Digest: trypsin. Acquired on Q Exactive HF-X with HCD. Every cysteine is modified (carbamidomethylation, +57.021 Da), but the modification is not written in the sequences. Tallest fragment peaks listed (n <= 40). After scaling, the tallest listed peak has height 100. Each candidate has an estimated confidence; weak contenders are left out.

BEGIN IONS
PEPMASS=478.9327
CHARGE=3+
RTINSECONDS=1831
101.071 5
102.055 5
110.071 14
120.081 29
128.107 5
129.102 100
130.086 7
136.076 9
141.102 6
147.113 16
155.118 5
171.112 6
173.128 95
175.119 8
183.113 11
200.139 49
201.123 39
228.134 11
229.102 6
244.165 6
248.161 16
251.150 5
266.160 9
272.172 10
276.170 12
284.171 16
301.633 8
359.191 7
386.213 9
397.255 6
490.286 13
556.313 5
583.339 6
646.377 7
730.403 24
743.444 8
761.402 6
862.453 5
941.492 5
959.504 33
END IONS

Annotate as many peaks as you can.
y(1) at 147.113 | y(2) at 248.161 | y(4) at 490.286 | y(6) at 646.377 | y(7) at 761.402 | y(8) at 862.453 | y(9) at 959.504 | b(2) at 201.123 | y(1)-H2O at 129.102 | y(1)-NH3 at 130.086 | y(3)-H2O at 359.191 | y(9)-H2O at 941.492 | b(2)-H2O at 183.113 | b(5)-NH3 at 556.313 | a(2) at 173.128 | internal FK at 276.170 | immonium E at 102.055 | immonium F at 120.081

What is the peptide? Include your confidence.
1) SLFKPTN[Deamidated]GVLETK - near certain, 99%

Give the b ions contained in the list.
b2.

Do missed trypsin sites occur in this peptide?
Missed cleavages: none.

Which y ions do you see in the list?
y1, y2, y4, y6, y7, y8 and y9.

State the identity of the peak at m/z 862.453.
At m/z 862.453 the ion is y(8), which denotes the last 8 residues (TNGVLETK), charge 1+.